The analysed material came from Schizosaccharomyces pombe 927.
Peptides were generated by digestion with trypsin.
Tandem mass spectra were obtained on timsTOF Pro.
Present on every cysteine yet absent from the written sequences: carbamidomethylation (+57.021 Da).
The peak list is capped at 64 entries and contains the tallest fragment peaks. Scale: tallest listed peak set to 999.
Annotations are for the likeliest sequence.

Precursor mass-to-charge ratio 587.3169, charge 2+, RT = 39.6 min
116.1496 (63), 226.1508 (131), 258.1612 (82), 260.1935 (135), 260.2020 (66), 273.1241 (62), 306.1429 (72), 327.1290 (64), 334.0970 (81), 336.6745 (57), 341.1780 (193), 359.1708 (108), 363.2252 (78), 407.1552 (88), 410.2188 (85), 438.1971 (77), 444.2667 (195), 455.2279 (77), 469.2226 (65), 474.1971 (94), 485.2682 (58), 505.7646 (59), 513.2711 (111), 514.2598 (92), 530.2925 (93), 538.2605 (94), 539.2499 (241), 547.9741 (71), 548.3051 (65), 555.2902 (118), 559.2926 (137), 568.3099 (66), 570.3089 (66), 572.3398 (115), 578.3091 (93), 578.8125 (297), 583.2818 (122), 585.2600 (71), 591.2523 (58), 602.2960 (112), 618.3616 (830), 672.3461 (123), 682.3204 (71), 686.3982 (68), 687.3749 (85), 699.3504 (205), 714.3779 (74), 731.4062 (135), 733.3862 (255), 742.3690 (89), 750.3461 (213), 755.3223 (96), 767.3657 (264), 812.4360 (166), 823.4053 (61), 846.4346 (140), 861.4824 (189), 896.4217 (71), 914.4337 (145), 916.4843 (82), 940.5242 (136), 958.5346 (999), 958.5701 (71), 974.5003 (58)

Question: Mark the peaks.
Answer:
260.1935 y2
618.3616 y5
733.3862 y6
861.4824 y7
958.5346 y8
530.2925 y9++
767.3657 b7
914.4337 b8
514.2598 b9++
940.5242 y8-H2O
538.2605 b5-H2O
539.2499 b5-NH3
750.3461 b7-NH3
896.4217 b8-H2O
578.3091 prec-H2O++
327.1290 DPN internal
341.1780 PKD internal
359.1708 PNF internal
474.1971 DPNF internal

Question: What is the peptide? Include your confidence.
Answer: NTPKDPNFLK (secure)